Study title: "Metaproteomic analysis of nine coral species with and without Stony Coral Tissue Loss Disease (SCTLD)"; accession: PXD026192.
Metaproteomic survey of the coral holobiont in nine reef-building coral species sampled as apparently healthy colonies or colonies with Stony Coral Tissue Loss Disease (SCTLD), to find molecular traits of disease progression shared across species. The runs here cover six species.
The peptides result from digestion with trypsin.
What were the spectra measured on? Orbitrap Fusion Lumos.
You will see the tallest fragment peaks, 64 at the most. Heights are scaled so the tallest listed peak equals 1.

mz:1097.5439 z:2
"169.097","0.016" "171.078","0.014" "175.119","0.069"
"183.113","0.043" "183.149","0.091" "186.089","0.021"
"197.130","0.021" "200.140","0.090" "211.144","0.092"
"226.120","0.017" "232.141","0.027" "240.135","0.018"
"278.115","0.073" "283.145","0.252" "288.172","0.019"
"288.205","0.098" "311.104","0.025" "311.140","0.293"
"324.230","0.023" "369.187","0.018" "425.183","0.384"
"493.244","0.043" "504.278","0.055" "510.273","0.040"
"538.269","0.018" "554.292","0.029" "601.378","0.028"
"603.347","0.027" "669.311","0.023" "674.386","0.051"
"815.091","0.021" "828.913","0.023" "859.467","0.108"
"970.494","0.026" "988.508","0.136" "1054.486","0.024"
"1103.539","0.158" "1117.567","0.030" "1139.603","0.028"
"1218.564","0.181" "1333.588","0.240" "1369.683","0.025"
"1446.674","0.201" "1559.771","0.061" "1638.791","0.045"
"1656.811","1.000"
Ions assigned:
ion	m/z
y1+ +R	175.12
y2+ +L	288.21
y4+ +SE	504.28
y5+ +V	603.35
y6+ +A	674.39
y8+ +GQ	859.47
y9+ +E	988.51
y10+ +D	1103.54
y11+ +D	1218.56
y12+ +D	1333.59
y13+ +I	1446.67
y14+ +I	1559.77
y15+ +P	1656.81
y15++	828.91
b2+ +FY	311.14
b3+ +N	425.18
b4+ +I	538.27
y9-H2O+	970.49
y15-H2O+	1638.79
a2+	283.15
a4+	510.27
int. IP-CO	183.15
int. GQ	186.09
int. IP	211.14
int. YN	278.12
int. IPI	324.23
int. PIIDDD	669.31
Best candidate: FYNIPIIDDDEGQAVSELR
ID confidence: confident
Modifications: none | Monoisotopic mass: 2193.0590 Da | Mass error: +6.5 ppm | Matched intensity: 88% | Backbone bonds with an ion: 15 of 18 | Measured neutral mass: 2193.073 Da | Order taken from the database: F1-Y2, G12-Q13, S16-E17